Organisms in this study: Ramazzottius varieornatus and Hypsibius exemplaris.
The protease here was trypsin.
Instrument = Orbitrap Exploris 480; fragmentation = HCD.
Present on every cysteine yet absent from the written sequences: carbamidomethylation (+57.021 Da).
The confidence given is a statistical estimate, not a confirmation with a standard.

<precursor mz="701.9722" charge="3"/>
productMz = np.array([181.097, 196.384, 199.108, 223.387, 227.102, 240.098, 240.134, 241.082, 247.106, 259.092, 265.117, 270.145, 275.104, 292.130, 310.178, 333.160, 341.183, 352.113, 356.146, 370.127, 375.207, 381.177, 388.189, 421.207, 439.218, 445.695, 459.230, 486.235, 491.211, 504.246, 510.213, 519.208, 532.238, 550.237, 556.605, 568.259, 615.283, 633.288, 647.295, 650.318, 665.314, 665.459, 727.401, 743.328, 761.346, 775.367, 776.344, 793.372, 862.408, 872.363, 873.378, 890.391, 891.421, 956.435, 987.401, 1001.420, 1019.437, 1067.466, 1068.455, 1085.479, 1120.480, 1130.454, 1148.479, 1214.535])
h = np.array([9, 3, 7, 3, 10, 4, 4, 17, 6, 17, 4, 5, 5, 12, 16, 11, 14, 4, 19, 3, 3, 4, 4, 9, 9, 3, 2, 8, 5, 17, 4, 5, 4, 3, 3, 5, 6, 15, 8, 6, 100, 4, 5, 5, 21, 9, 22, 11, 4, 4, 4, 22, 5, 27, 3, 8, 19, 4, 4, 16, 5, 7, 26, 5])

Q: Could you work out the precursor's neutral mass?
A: Mass (neutral) 2102.895 Da, computed as (m/z − 1.00728) × 3.

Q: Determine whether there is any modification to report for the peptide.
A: No reportable modification.

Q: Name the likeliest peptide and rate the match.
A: TPAAYEQEEEYQPEEYK (highly likely, 85%); alternatively PTAAYEQEEEYQPEEYK (less likely, 15%)
The peaks leave doubt about the order of one residue pair.

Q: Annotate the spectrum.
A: y2 at 310.178; y3 at 439.218; y4 at 568.259; y5 at 665.314; y5^2 at 333.160; y6 at 793.372; y7 at 956.435; y8 at 1085.479; y9 at 1214.535; b2 at 199.108; b3 at 270.145; b4 at 341.183; b5 at 504.246; b6 at 633.288; b7 at 761.346; b8 at 890.391; b9 at 1019.437; b10 at 1148.479; y3-H2O at 421.207; y6-H2O at 775.367; y6-NH3 at 776.344; y6-H2O^2 at 388.189; y8-H2O at 1067.466; y8-NH3 at 1068.455; b2-H2O at 181.097; b5-H2O at 486.235; b6-H2O at 615.283; b7-H2O at 743.328; b9-H2O at 1001.420; b10-H2O at 1130.454; a10 at 1120.480; int(PE) at 227.102; int(PAA) at 240.134; int(EE-H2O) at 241.082; int(EE) at 259.092; int(YQ) at 292.130; int(PEE) at 356.146; int(PEEY) at 519.208; int(PAAYE) at 532.238

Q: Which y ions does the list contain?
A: y2, y3, y4, y5, y6, y7, y8 and y9.

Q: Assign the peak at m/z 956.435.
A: That's y7 at m/z 956.435, in other words the last 7 residues (YQPEEYK), charge 1+.

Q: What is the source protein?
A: Uncharacterized protein (RvY_08641-1, A0A1D1VB77, Ramazzottius varieornatus), residues 145 to 161.

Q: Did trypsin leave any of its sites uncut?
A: Missed sites: 0.